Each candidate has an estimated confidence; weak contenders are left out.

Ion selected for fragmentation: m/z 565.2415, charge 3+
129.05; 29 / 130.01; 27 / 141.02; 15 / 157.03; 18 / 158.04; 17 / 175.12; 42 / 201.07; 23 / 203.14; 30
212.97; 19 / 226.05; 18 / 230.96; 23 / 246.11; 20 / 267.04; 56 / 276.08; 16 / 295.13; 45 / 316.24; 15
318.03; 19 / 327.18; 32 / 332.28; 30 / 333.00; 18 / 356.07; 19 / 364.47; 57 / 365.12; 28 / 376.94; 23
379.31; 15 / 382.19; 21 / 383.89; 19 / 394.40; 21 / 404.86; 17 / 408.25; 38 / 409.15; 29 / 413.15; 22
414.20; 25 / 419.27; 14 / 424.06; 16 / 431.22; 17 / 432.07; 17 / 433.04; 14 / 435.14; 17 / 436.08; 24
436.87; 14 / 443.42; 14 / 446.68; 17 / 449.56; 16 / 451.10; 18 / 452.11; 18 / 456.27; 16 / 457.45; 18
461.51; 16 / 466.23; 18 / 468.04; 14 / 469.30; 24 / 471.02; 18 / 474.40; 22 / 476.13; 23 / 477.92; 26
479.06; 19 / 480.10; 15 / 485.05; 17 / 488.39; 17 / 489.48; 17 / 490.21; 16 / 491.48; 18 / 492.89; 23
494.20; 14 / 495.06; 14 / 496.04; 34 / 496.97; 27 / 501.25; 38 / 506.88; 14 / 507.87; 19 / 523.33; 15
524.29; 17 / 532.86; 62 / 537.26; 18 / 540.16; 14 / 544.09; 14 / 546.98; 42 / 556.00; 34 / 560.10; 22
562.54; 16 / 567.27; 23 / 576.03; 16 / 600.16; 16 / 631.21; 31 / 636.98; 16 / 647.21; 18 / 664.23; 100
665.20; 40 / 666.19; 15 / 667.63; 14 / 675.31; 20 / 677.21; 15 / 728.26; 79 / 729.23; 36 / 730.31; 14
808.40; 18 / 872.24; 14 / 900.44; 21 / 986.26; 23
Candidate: M(+15.99)FSNPDNGSPAM(+15.99)THR
Probability: 0.99
Elemental formula: C68H104N22O25S2; Calculated monoisotopic mass: 1692.6984 Da; Precursor error: +2.5 ppm; From protein: Electrogenic sodium bicarbonate cotransporter 1 (Slc4a4, Q9JI66); Measured neutral mass: 1692.703 Da
What each peak is:
y1: 175.12
a2: 267.04
b2: 295.13
b3: 382.19
y7++: 408.25
y3: 413.15
b4: 496.04
y4: 560.10
y5: 631.21
y6: 728.26
y6 isotope: 729.23
y8: 872.24
y9: 986.26

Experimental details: The analysed material came from Rattus norvegicus. The sample: strain: Sprague Dawley; material: ventral tegmental area tissue; extract: RIPA lysate, SDS-PAGE in-gel trypsin digest. Note that the instrument was Orbitrap Fusion Lumos. Fragment m/z values are accurate only to about 0.5.